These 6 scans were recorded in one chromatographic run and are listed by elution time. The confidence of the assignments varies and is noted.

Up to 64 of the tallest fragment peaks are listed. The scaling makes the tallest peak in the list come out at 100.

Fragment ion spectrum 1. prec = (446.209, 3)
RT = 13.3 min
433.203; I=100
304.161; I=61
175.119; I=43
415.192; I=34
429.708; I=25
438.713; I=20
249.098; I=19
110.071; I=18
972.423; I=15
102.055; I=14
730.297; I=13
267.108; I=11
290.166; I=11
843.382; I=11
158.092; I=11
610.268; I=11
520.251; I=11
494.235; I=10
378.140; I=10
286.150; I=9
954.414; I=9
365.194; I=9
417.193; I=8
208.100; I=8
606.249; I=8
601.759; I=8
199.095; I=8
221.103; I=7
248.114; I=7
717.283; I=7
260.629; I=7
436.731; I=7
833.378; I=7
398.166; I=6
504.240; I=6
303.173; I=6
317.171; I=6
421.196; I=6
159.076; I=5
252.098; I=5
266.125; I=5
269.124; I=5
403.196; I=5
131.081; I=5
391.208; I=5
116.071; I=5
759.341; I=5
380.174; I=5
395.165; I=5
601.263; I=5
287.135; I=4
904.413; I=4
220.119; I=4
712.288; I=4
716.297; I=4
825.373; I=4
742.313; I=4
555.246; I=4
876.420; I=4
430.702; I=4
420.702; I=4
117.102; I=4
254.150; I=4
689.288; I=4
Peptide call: VQHELD[Dehydrated]EAEER
Chance of being right: 0.75
Could also be: VQHELDE[Dehydrated]AEER (0.10)
The doubt is over which residue is modified.
Identified fragments, taking the likeliest candidate:
433.203; I=100 [y3]
304.161; I=61 [y2]
175.119; I=43 [y1]
415.192; I=34 [y3-H2O]
429.708; I=25 [unknown]
438.713; I=20 [unknown]
249.098; I=19 [int HE-H2O]
110.071; I=18 [immonium H]
972.423; I=15 [y8]
102.055; I=14 [immonium E]
730.297; I=13 [y6]
267.108; I=11 [int HE]
290.166; I=11 [unknown]
843.382; I=11 [y7]
158.092; I=11 [y1-NH3]
610.268; I=11 [y10-H2O^2]
520.251; I=11 [unknown]
494.235; I=10 [b4]
378.140; I=10 [unknown]
286.150; I=9 [y2-H2O]
954.414; I=9 [y8-H2O]
365.194; I=9 [b3]
417.193; I=8 [b7^2]
208.100; I=8 [y3-H2O^2]
606.249; I=8 [unknown]
601.759; I=8 [unknown]
199.095; I=8 [unknown]
221.103; I=7 [unknown]
248.114; I=7 [unknown]
717.283; I=7 [unknown]
260.629; I=7 [unknown]
436.731; I=7 [unknown]
833.378; I=7 [b7]
398.166; I=6 [unknown]
504.240; I=6 [y4]
303.173; I=6 [unknown]
317.171; I=6 [unknown]
421.196; I=6 [unknown]
159.076; I=5 [unknown]
252.098; I=5 [unknown]
266.125; I=5 [int QH]
269.124; I=5 [unknown]
403.196; I=5 [unknown]
131.081; I=5 [unknown]
391.208; I=5 [unknown]
116.071; I=5 [unknown]
759.341; I=5 [unknown]
380.174; I=5 [unknown]
395.165; I=5 [int QHE]
601.263; I=5 [unknown]
287.135; I=4 [y2-NH3]
904.413; I=4 [b8]
220.119; I=4 [unknown]
712.288; I=4 [y6-H2O]
716.297; I=4 [unknown]
825.373; I=4 [y7-H2O]
742.313; I=4 [unknown]
555.246; I=4 [y9^2]
876.420; I=4 [a8]
430.702; I=4 [unknown]
420.702; I=4 [unknown]
117.102; I=4 [unknown]
254.150; I=4 [unknown]
689.288; I=4 [unknown]

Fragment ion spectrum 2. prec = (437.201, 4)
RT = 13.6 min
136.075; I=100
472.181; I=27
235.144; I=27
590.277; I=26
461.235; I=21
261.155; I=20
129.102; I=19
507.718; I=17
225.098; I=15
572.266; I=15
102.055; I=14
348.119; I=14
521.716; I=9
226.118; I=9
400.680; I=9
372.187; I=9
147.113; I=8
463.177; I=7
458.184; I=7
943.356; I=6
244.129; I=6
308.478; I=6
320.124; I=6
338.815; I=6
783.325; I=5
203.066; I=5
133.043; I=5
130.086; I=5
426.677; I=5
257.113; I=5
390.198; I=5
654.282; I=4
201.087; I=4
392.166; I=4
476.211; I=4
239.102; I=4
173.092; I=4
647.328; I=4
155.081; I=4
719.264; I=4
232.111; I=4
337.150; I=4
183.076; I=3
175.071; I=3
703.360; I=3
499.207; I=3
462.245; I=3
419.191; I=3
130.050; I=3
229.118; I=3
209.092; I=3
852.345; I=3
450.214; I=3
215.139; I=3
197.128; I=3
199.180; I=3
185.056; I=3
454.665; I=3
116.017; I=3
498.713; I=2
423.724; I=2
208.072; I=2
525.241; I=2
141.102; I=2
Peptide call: SHGKDEEC[Carbamidomethyl]VLEAENK via the M+1 peak
Chance of being right: 0.99
Could also be: none in contention
Elemental formula: C70H113N21O29S; Calculated monoisotopic mass: 1743.7734 Da; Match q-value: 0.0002; Order not shown by the fragments: S1-H2, G3-D5
Identified fragments:
136.075; I=100 [unknown]
472.181; I=27 [b8^2]
235.144; I=27 [unknown]
590.277; I=26 [y5]
461.235; I=21 [y4]
261.155; I=20 [y2]
129.102; I=19 [y1-H2O]
507.718; I=17 [unknown]
225.098; I=15 [b2]
572.266; I=15 [y5-H2O]
102.055; I=14 [immonium E]
348.119; I=14 [unknown]
521.716; I=9 [b9^2]
226.118; I=9 [unknown]
400.680; I=9 [unknown]
372.187; I=9 [y3-H2O]
147.113; I=8 [y1]
463.177; I=7 [b8-H2O^2]
458.184; I=7 [unknown]
943.356; I=6 [b8]
244.129; I=6 [y2-NH3]
308.478; I=6 [unknown]
320.124; I=6 [unknown]
338.815; I=6 [unknown]
783.325; I=5 [b7]
203.066; I=5 [unknown]
133.043; I=5 [immonium C(cam)]
130.086; I=5 [y1-NH3]
426.677; I=5 [unknown]
257.113; I=5 [unknown]
390.198; I=5 [y3]
654.282; I=4 [b6]
201.087; I=4 [unknown]
392.166; I=4 [b7^2]
476.211; I=4 [unknown]
239.102; I=4 [unknown]
173.092; I=4 [unknown]
647.328; I=4 [unknown]
155.081; I=4 [unknown]
719.264; I=4 [unknown]
232.111; I=4 [unknown]
337.150; I=4 [unknown]
183.076; I=3 [unknown]
175.071; I=3 [unknown]
703.360; I=3 [y6]
499.207; I=3 [unknown]
462.245; I=3 [unknown]
419.191; I=3 [unknown]
130.050; I=3 [unknown]
229.118; I=3 [unknown]
209.092; I=3 [unknown]
852.345; I=3 [unknown]
450.214; I=3 [unknown]
215.139; I=3 [unknown]
197.128; I=3 [unknown]
199.180; I=3 [unknown]
185.056; I=3 [unknown]
454.665; I=3 [unknown]
116.017; I=3 [unknown]
498.713; I=2 [unknown]
423.724; I=2 [unknown]
208.072; I=2 [unknown]
525.241; I=2 [b5]
141.102; I=2 [unknown]

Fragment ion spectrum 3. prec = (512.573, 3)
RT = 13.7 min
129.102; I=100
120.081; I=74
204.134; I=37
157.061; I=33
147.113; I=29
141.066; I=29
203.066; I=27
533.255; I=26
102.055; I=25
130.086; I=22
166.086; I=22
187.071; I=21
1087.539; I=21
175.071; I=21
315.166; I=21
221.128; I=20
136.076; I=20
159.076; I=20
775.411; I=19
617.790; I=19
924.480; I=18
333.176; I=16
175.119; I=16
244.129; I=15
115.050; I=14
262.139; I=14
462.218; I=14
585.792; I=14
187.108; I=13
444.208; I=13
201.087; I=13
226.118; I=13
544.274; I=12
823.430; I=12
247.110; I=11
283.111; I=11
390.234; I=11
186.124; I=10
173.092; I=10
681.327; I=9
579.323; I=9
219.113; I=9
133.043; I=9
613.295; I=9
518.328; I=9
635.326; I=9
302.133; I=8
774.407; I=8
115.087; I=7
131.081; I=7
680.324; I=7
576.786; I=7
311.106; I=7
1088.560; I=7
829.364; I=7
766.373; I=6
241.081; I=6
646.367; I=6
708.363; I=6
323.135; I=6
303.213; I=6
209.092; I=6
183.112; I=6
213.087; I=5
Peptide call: SDVM[Oxidation]YTDW[Trp->Kynurenin]KKDK
Chance of being right: 0.90
Could also be: none in contention
Elemental formula: C66H102N16O24S; Calculated monoisotopic mass: 1534.6974 Da; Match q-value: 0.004; Order not shown by the fragments: S1-D2, D7-W8
Identified fragments:
129.102; I=100 [y1-H2O]
120.081; I=74 [unknown]
204.134; I=37 [unknown]
157.061; I=33 [unknown]
147.113; I=29 [y1]
141.066; I=29 [unknown]
203.066; I=27 [b2]
533.255; I=26 [unknown]
102.055; I=25 [unknown]
130.086; I=22 [y1-NH3]
166.086; I=22 [unknown]
187.071; I=21 [unknown]
1087.539; I=21 [y8]
175.071; I=21 [a2]
315.166; I=21 [unknown]
221.128; I=20 [unknown]
136.076; I=20 [immonium Y]
159.076; I=20 [unknown]
775.411; I=19 [unknown]
617.790; I=19 [y9^2]
924.480; I=18 [y7]
333.176; I=16 [unknown]
175.119; I=16 [unknown]
244.129; I=15 [y2-H2O]
115.050; I=14 [unknown]
262.139; I=14 [y2]
462.218; I=14 [unknown]
585.792; I=14 [y9-CH4SO^2]
187.108; I=13 [y3-NH3^2]
444.208; I=13 [unknown]
201.087; I=13 [unknown]
226.118; I=13 [unknown]
544.274; I=12 [y8^2]
823.430; I=12 [y6]
247.110; I=11 [unknown]
283.111; I=11 [unknown]
390.234; I=11 [y3]
186.124; I=10 [unknown]
173.092; I=10 [unknown]
681.327; I=9 [unknown]
579.323; I=9 [unknown]
219.113; I=9 [unknown]
133.043; I=9 [unknown]
613.295; I=9 [unknown]
518.328; I=9 [y4]
635.326; I=9 [unknown]
302.133; I=8 [b3]
774.407; I=8 [unknown]
115.087; I=7 [unknown]
131.081; I=7 [unknown]
680.324; I=7 [unknown]
576.786; I=7 [unknown]
311.106; I=7 [unknown]
1088.560; I=7 [unknown]
829.364; I=7 [unknown]
766.373; I=6 [unknown]
241.081; I=6 [unknown]
646.367; I=6 [unknown]
708.363; I=6 [unknown]
323.135; I=6 [unknown]
303.213; I=6 [unknown]
209.092; I=6 [unknown]
183.112; I=6 [unknown]
213.087; I=5 [unknown]

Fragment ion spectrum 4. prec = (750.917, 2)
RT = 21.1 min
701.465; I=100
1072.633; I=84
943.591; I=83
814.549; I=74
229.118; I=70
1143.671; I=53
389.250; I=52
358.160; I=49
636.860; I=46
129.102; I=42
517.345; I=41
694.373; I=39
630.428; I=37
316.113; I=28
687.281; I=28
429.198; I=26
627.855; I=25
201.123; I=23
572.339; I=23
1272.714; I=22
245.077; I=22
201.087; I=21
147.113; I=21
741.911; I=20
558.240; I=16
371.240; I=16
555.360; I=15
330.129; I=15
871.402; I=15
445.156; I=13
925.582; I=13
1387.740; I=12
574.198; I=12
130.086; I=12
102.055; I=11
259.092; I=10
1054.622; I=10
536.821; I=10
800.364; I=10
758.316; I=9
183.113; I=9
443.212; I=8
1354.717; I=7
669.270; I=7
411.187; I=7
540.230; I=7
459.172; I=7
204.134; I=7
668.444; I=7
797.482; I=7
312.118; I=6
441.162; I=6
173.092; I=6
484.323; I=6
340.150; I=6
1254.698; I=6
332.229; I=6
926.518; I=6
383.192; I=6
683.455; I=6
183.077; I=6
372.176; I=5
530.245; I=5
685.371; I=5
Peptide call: LDEAEQ[Deamidated]LALKGGKK
Chance of being right: 0.50
Could also be: LDEAEQ[Deamidated]IALKGGKK (0.50)
Mass alone cannot separate the I and L versions.
Identified fragments, taking the likeliest candidate:
701.465; I=100 [y7]
1072.633; I=84 [y10]
943.591; I=83 [y9]
814.549; I=74 [y8]
229.118; I=70 [b2]
1143.671; I=53 [y11]
389.250; I=52 [y4]
358.160; I=49 [b3]
636.860; I=46 [y12^2]
129.102; I=42 [y1-H2O]
517.345; I=41 [y5]
694.373; I=39 [y13^2]
630.428; I=37 [y6]
316.113; I=28 [int DEA]
687.281; I=28 [b6]
429.198; I=26 [b4]
627.855; I=25 [y12-H2O^2]
201.123; I=23 [a2]
572.339; I=23 [y11^2]
1272.714; I=22 [y12]
245.077; I=22 [int DE]
201.087; I=21 [int EA]
147.113; I=21 [y1]
741.911; I=20 [parent-H2O^2]
558.240; I=16 [b5]
371.240; I=16 [y4-H2O]
555.360; I=15 [unknown]
330.129; I=15 [int EAE]
871.402; I=15 [b8]
445.156; I=13 [int DEAE]
925.582; I=13 [unknown]
1387.740; I=12 [y13]
574.198; I=12 [unknown]
130.086; I=12 [y1-NH3]
102.055; I=11 [immonium E]
259.092; I=10 [int EQ[Deamidated]]
1054.622; I=10 [y10-H2O]
536.821; I=10 [y10^2]
800.364; I=10 [b7]
758.316; I=9 [unknown]
183.113; I=9 [unknown]
443.212; I=8 [int AEQ[Deamidated]L]
1354.717; I=7 [b13]
669.270; I=7 [b6-H2O]
411.187; I=7 [b4-H2O]
540.230; I=7 [b5-H2O]
459.172; I=7 [int EAEQ[Deamidated]]
204.134; I=7 [unknown]
668.444; I=7 [unknown]
797.482; I=7 [unknown]
312.118; I=6 [int EAE-H2O]
441.162; I=6 [unknown]
173.092; I=6 [int EA-CO]
484.323; I=6 [unknown]
340.150; I=6 [b3-H2O]
1254.698; I=6 [y12-H2O]
332.229; I=6 [y3]
926.518; I=6 [unknown]
383.192; I=6 [unknown]
683.455; I=6 [unknown]
183.077; I=6 [int EA-H2O]
372.176; I=5 [int EQ[Deamidated]L]
530.245; I=5 [a5]
685.371; I=5 [y13-H2O^2]

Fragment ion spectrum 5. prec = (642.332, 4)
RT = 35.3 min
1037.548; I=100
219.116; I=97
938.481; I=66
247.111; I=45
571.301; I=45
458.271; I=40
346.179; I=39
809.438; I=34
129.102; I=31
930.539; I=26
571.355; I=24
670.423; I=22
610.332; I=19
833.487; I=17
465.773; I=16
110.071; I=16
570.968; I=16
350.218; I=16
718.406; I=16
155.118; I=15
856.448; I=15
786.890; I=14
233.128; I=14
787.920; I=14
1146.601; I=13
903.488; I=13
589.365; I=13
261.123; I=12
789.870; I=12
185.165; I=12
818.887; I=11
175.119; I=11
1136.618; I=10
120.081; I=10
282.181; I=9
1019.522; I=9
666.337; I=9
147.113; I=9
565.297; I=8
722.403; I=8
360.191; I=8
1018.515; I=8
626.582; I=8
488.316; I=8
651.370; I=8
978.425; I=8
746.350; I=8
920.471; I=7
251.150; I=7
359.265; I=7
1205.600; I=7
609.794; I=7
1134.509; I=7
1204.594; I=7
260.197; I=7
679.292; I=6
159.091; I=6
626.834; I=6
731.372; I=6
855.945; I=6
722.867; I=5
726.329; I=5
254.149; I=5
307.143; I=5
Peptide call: KM[Oxidation]NLGVGAYRDDN[Deamidated]GKPYVLPSVR
Chance of being right: 0.60
Could also be: KM[Oxidation]N[Deamidated]LGVGAYRDDNGKPYVLPSVR (0.20); something else (0.20)
The doubt is over which residue is modified.
Identified fragments, taking the likeliest candidate:
1037.548; I=100 [unknown]
219.116; I=97 [unknown]
938.481; I=66 [unknown]
247.111; I=45 [unknown]
571.301; I=45 [unknown]
458.271; I=40 [y4]
346.179; I=39 [unknown]
809.438; I=34 [unknown]
129.102; I=31 [unknown]
930.539; I=26 [y8]
571.355; I=24 [y5]
670.423; I=22 [y6]
610.332; I=19 [unknown]
833.487; I=17 [y7]
465.773; I=16 [y8^2]
110.071; I=16 [unknown]
570.968; I=16 [unknown]
350.218; I=16 [unknown]
718.406; I=16 [unknown]
155.118; I=15 [unknown]
856.448; I=15 [unknown]
786.890; I=14 [unknown]
233.128; I=14 [unknown]
787.920; I=14 [unknown]
1146.601; I=13 [unknown]
903.488; I=13 [unknown]
589.365; I=13 [unknown]
261.123; I=12 [unknown]
789.870; I=12 [unknown]
185.165; I=12 [unknown]
818.887; I=11 [b15^2]
175.119; I=11 [y1]
1136.618; I=10 [unknown]
120.081; I=10 [unknown]
282.181; I=9 [unknown]
1019.522; I=9 [unknown]
666.337; I=9 [unknown]
147.113; I=9 [unknown]
565.297; I=8 [unknown]
722.403; I=8 [unknown]
360.191; I=8 [unknown]
1018.515; I=8 [unknown]
626.582; I=8 [unknown]
488.316; I=8 [unknown]
651.370; I=8 [unknown]
978.425; I=8 [unknown]
746.350; I=8 [unknown]
920.471; I=7 [unknown]
251.150; I=7 [unknown]
359.265; I=7 [unknown]
1205.600; I=7 [unknown]
609.794; I=7 [unknown]
1134.509; I=7 [unknown]
1204.594; I=7 [unknown]
260.197; I=7 [unknown]
679.292; I=6 [unknown]
159.091; I=6 [unknown]
626.834; I=6 [unknown]
731.372; I=6 [unknown]
855.945; I=6 [unknown]
722.867; I=5 [unknown]
726.329; I=5 [b13^2]
254.149; I=5 [unknown]
307.143; I=5 [unknown]

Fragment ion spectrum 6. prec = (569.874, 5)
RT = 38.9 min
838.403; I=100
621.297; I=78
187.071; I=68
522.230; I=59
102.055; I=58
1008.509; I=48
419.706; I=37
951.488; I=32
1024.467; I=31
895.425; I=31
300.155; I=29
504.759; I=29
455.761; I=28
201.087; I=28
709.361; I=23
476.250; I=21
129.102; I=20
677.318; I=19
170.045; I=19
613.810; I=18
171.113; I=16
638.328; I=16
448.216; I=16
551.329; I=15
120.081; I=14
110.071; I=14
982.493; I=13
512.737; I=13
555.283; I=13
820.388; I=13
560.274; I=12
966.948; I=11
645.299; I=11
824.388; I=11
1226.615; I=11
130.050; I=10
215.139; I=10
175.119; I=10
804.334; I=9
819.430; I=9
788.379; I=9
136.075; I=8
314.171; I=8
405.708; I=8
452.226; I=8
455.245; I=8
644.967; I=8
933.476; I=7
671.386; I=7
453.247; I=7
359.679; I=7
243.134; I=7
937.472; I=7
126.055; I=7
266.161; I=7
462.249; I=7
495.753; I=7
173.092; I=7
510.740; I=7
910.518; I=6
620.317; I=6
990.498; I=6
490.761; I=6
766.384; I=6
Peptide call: RSYDVPPPPMEPDHPFYSNISKDR via the M+1 peak
Chance of being right: 0.90
Could also be: none in contention
Elemental formula: C127H186N34O39S; Calculated monoisotopic mass: 2843.3337 Da; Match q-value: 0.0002; Order not shown by the fragments: R1-D4, P9-E11, P12-H14, P15-F16, S18-D23
Identified fragments:
838.403; I=100 [unknown]
621.297; I=78 [b5]
187.071; I=68 [unknown]
522.230; I=59 [b4]
102.055; I=58 [immonium E]
1008.509; I=48 [unknown]
419.706; I=37 [unknown]
951.488; I=32 [unknown]
1024.467; I=31 [unknown]
895.425; I=31 [b8-NH3]
300.155; I=29 [unknown]
504.759; I=29 [unknown]
455.761; I=28 [unknown]
201.087; I=28 [unknown]
709.361; I=23 [unknown]
476.250; I=21 [unknown]
129.102; I=20 [unknown]
677.318; I=19 [y17^3]
170.045; I=19 [unknown]
613.810; I=18 [y10^2]
171.113; I=16 [unknown]
638.328; I=16 [unknown]
448.216; I=16 [b8-NH3^2]
551.329; I=15 [unknown]
120.081; I=14 [immonium F]
110.071; I=14 [immonium H]
982.493; I=13 [y8]
512.737; I=13 [unknown]
555.283; I=13 [unknown]
820.388; I=13 [unknown]
560.274; I=12 [unknown]
966.948; I=11 [y16^2]
645.299; I=11 [y16^3 M+1]
824.388; I=11 [unknown]
1226.615; I=11 [y10]
130.050; I=10 [unknown]
215.139; I=10 [unknown]
175.119; I=10 [y1]
804.334; I=9 [unknown]
819.430; I=9 [y7]
788.379; I=9 [y13^2]
136.075; I=8 [immonium Y]
314.171; I=8 [unknown]
405.708; I=8 [unknown]
452.226; I=8 [unknown]
455.245; I=8 [unknown]
644.967; I=8 [y16^3]
933.476; I=7 [unknown]
671.386; I=7 [unknown]
453.247; I=7 [unknown]
359.679; I=7 [b6^2]
243.134; I=7 [unknown]
937.472; I=7 [unknown]
126.055; I=7 [unknown]
266.161; I=7 [unknown]
462.249; I=7 [unknown]
495.753; I=7 [unknown]
173.092; I=7 [unknown]
510.740; I=7 [unknown]
910.518; I=6 [unknown]
620.317; I=6 [unknown]
990.498; I=6 [unknown]
490.761; I=6 [unknown]
766.384; I=6 [unknown]

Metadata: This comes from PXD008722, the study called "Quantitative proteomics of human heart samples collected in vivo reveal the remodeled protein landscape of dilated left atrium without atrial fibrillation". Sampled organism(s): Homo sapiens. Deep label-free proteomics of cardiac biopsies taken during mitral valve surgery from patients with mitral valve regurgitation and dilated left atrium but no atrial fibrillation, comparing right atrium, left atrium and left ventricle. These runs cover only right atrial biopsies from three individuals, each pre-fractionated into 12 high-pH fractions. Recorded for this sample: material: right atrium biopsy; clinical group: mitral valve regurgitation; fraction: 4. The protease used was trypsin. How were the spectra acquired? On Q Exactive, using HCD.